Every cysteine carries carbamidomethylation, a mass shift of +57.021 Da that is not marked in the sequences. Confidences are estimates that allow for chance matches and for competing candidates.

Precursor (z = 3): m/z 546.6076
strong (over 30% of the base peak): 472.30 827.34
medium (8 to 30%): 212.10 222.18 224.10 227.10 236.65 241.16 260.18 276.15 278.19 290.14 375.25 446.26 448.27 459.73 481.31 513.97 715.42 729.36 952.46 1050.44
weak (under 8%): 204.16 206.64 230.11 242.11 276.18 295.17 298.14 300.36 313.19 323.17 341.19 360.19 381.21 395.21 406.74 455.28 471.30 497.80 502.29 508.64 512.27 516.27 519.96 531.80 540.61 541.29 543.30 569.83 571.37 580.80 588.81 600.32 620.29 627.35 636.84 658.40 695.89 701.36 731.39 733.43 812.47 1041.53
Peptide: R(+6)PS(ph)VNGEPGSVPPPR(+6) - strong
PTMs: a heavy SILAC label on R1, phosphorylation on S3 and a heavy SILAC label on R15
Elemental formula: C54[13C]12H109N22O24P
Calculated monoisotopic mass: 1636.8125 Da
Cleavages seen: 8 of 14
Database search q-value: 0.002
Source protein: EH domain-binding protein 1-like protein 1 (EHBP1L1, Q8N3D4)
Organism: Homo sapiens
Observed mass: 1636.801 Da
Fragment assignments: 224.10 internal-PGS-H2O; 236.65 y4++; 242.11 internal-PGS; 260.18 b2; 278.19 y2; 341.19 internal-PGSV; 375.25 y3; 381.21 internal-SVPP; 406.74 y8++; 455.28 y4-NH3; 472.30 y4; 540.61 parent-H2O+++; 571.37 y5; 658.40 y6; 715.42 y7; 812.47 y8; 1050.44 b10-NH3

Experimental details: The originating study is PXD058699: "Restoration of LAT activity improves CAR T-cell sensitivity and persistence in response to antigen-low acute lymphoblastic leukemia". Sample: Homo sapiens. Proteins were cut into peptides with trypsin. Precursors were fragmented using HCD; instrument: Q Exactive HF-X.